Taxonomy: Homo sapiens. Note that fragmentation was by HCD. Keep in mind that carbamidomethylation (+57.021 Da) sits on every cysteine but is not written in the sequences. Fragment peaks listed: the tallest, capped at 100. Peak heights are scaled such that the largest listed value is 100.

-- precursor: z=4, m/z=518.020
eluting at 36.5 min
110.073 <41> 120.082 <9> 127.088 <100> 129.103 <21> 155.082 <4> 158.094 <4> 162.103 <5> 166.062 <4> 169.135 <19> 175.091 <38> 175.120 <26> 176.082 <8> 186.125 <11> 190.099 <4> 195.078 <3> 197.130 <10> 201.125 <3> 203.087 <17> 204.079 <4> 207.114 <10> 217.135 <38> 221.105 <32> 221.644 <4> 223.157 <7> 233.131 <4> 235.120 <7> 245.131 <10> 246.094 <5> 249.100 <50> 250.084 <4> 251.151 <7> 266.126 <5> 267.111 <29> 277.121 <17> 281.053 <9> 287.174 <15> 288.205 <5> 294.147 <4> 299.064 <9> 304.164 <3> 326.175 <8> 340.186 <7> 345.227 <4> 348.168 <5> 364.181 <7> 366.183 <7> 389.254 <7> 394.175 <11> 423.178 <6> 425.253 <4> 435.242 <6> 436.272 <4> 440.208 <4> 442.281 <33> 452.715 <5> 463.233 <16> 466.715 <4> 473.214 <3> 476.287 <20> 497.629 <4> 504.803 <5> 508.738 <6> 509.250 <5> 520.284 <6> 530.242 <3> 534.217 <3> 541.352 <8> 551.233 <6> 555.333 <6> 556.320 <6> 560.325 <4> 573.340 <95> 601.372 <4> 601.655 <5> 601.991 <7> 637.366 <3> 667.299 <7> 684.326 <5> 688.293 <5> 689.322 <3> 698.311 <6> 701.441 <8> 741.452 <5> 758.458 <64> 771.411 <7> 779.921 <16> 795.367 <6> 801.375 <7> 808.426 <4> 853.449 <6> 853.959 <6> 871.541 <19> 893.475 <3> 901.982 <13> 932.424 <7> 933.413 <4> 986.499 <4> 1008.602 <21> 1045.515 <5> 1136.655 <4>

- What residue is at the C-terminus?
  The residue is arginine (R).

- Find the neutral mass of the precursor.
  Take the m/z, subtract 1.00728, multiply what remains by 4, and you get 2068.051 Da.

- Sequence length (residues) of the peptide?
  Length: 19 residues.

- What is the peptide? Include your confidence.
  EHPFGGGNHQHIGKPSTIR, probability 99%

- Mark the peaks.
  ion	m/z
Imm-H	110.07
Imm-F	120.08
y1-NH3	158.09
y1	175.12
y3-H2O++	186.13
internal PF-CO	217.14
internal HI-CO	223.16
internal HP	235.12
internal PF	245.13
b2-H2O	249.10
internal HI	251.15
internal HQ	266.13
b2	267.11
y5++	287.17
y2	288.21
y3	389.25
y8++	436.27
y4	476.29
y9++	504.80
y15+++	520.28
internal PFGGGN	530.24
y5-H2O	555.33
y5-NH3	556.32
y10-NH3++	560.33
y5	573.34
y17+++	601.66
y17+++ isotope	601.99
y11++	637.37
y6	701.44
y7	758.46
y15-NH3++	771.41
y15++	779.92
y16++	853.45
y8	871.54
y17-NH3++	893.48
y17++	901.98
b9	933.41
y9	1008.60
y10	1136.66